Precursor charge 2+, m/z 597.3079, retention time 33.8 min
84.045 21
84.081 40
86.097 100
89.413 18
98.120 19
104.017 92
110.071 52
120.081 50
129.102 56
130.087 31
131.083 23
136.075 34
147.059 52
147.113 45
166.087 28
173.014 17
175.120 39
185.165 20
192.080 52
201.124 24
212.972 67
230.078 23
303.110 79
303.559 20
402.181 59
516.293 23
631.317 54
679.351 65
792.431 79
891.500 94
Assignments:
175.12  y1 +R
516.29  y5
679.35  y6 +Y
792.43  y7 +I
891.50  y8 +V
303.11  b2 +C[Propionamide]Q
402.18  b3 +V
147.06  a1
84.05  immonium Q-NH3
86.10  immonium L/I
136.08  immonium Y
Putative IDs:
1) C[Propionamide]QVIYNGGIR | firm, 99%
PTMs: propionamide on C1; Theoretical neutral mass: 1192.6023 Da; Matched intensity: 47%; Backbone bonds with an ion: 5 of 9; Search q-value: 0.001; Protein's organism: Bos taurus

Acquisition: The sample was prepared from Bos taurus. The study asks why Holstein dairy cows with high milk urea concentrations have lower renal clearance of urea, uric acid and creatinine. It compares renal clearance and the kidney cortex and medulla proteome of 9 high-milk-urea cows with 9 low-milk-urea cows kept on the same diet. Enzyme: trypsin. Measurements were performed with Q Exactive HF as the instrument.